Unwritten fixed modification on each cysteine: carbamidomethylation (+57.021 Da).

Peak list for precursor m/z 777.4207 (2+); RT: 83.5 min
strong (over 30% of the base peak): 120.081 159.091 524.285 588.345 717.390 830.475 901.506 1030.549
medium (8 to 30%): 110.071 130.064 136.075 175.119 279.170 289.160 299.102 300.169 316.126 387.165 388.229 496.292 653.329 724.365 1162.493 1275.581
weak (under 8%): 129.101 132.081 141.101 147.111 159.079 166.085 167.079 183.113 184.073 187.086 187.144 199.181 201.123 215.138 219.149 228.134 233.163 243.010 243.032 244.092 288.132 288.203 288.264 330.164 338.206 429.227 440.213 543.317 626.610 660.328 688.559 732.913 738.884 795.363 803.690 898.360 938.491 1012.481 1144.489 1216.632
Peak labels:
* 175.119 = y(1) +R
* 289.160 = y(2) +N
* 388.229 = y(3) +V
* 588.345 = y(5) +SL
* 717.390 = y(6) +E
* 830.475 = y(7) +L
* 901.506 = y(8) +A
* 1030.549 = y(9) +E
* 1216.632 = y(10) +W
* 338.206 = b(3) +(-17.03)-QLL
* 524.285 = b(4) +W
* 653.329 = b(5) +E
* 724.365 = b(6) +A
* 496.292 = a(4)
* 183.113 = int. SL-H2O
* 201.123 = int. SL
* 288.132 = int. WE-CO
* 300.169 = int. LW
* 316.126 = int. WE
* 330.164 = int. LES
* 387.165 = int. WEA
* 159.091 = W immonium
Sequence: (-17.03)-QLLWEALESLVNR, 99%
Mods: cyclisation to pyroglutamate on the N-terminus; Source protein: Inverted formin-2 (INF2, Q27J81); Measured neutral mass: 1552.827 Da

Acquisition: organism=Homo sapiens. Conditions of this sample: strain: HCA2-hTert; material: primary fibroblasts; genotype: ATG7 knockout; treatment: heavy SILAC labeling (13C6 Arg, 13C6 Lys); time: 2 days of labeling; medium: SILAC MEM with 15% dialyzed FBS; setting: confluent quiescent culture. Peptide fragmentation: HCD.